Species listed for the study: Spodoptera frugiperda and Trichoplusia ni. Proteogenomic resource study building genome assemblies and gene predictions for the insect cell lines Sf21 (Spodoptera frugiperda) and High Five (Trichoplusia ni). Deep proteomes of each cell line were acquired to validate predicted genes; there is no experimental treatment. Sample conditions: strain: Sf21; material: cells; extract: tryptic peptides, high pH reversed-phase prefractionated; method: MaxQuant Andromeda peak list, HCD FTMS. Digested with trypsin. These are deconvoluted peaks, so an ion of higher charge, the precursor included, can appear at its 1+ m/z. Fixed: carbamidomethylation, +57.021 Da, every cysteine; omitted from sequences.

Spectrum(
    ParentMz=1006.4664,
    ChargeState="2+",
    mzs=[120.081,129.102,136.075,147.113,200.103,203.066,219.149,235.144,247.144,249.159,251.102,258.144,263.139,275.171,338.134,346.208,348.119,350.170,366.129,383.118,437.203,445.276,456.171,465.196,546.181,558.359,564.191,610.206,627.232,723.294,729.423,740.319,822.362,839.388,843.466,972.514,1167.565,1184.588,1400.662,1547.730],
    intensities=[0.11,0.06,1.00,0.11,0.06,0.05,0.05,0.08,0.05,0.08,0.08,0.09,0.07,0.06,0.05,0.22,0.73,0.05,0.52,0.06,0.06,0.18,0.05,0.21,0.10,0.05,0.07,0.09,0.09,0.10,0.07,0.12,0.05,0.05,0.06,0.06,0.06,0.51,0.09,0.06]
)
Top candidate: DSYVFSEPDENGNIVAQK
Confidence in the match: 99%
Mods: none | Monoisotopic mass: 2010.9171 Da | Bonds covered: 13 of 17 | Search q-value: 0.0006
Interpreted peaks: 120.081 is immonium F, 129.102 is y1-H2O, 136.075 is immonium Y, 147.113 is y1, 200.103 is int AQ, 203.066 is b2, 219.149 is int VF-CO, 235.144 is int YV-CO, 247.144 is int VF, 251.102 is int SY, 258.144 is y2-NH3, 263.139 is int YV, 275.171 is y2, 338.134 is a3, 346.208 is y3, 348.119 is b3-H2O, 350.170 is int SYV, 366.129 is b3, 437.203 is a4, 445.276 is y4, 456.171 is int PDEN, 465.196 is b4, 558.359 is y5, 627.232 is int PDENGN, 729.423 is y7, 843.466 is y8, 972.514 is y9, 1167.565 is y11-NH3, 1184.588 is y11, 1400.662 is y13, 1547.730 is y14